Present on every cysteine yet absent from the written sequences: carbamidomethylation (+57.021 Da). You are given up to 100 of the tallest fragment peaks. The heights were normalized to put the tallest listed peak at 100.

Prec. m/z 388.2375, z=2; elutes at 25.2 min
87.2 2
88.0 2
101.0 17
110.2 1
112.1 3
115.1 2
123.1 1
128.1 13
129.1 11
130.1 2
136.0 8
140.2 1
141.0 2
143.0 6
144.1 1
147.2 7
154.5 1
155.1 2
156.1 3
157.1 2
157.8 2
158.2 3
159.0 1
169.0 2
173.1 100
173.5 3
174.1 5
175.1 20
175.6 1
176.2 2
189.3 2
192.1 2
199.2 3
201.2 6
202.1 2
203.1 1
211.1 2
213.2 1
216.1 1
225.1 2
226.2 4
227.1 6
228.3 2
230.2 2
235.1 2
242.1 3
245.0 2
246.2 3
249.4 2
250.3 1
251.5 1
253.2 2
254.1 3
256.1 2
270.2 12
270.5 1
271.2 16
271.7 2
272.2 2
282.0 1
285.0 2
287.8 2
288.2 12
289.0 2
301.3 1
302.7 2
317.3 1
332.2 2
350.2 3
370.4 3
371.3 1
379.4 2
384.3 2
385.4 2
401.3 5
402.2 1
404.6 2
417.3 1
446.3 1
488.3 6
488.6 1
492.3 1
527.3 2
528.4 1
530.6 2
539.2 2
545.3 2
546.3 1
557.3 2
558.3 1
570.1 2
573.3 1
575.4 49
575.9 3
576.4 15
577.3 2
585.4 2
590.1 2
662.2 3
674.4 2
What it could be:
1. TVSSILR, probability 99%
Theoretical neutral mass: 774.4600 Da | Mass error: +0.6 ppm | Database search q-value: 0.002 | Protein match: Geranylgeranyl diphosphate reductase, chloroplastic (CHLRE_01g050950v5, A8HNE8) | Observed mass: 774.460 Da | Order not fixed by the main ion series: none
Fragment assignments:
158.2 y1-NH3
173.1 a2
175.1 y1
201.2 b2
270.2 b3-H2O or y2-H2O
271.2 y2-NH3 or b3-NH3
288.2 b3 or y2
401.3 y3
402.2 y3 13C
575.4 y5
674.4 y6

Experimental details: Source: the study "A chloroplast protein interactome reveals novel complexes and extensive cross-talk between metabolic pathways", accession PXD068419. The sample analysed here came from Chlamydomonas reinhardtii. Affinity purification-mass spectrometry of Venus-3xFLAG-tagged chloroplast proteins in Chlamydomonas reinhardtii was used to map chloroplast protein-protein interactions. Each tagged bait line was purified twice from independently grown cultures, and co-purifying proteins were identified by LC-MS/MS. Recorded for this sample: material: cells; genotype: expressing Venus-3xFLAG-tagged chloroplast protein; treatment: anti-FLAG affinity purification; medium: TP medium, air bubbling, 150 umol photons m-2 s-1 light; extract: FLAG pull-down eluate, in-gel tryptic digest. The protease here was trypsin. Instrument = Orbitrap Fusion Lumos. Low-resolution MS/MS; allow 0.5 m/z on fragment masses.